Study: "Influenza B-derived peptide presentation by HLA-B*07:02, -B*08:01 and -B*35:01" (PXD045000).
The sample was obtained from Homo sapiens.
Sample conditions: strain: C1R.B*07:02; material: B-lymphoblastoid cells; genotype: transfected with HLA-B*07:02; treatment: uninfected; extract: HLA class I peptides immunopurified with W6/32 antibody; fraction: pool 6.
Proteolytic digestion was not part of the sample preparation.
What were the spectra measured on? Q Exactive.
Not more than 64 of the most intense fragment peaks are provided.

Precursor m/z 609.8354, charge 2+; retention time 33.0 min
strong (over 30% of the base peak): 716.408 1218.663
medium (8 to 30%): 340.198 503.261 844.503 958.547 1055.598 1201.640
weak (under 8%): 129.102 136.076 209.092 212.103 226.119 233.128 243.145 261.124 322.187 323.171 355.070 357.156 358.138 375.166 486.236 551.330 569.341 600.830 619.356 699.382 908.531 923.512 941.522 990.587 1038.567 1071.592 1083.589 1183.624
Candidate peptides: {"YPNKPPTVRF": "99%"}
Modifications: none
Formula: C58H87N15O14
Calculated mass: 1217.6557 Da
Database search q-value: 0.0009
Peak identities: Y immonium (136.076), internal-PN (212.103), a2 (233.128), internal-NK (243.145), b2 (261.124), y2 (322.187), internal-PNK (340.198), b3-H2O (357.156), b3-NH3 (358.138), b3 (375.166), b4-NH3 (486.236), b4 (503.261), internal-PPTVR (551.330), precursor-H2O²⁺ (600.830), y5 (619.356), y6-NH3 (699.382), y6 (716.408), y7 (844.503), y8-NH3 (941.522), y8 (958.547), y9-NH3 (1038.567), y9 (1055.598), precursor (1218.663)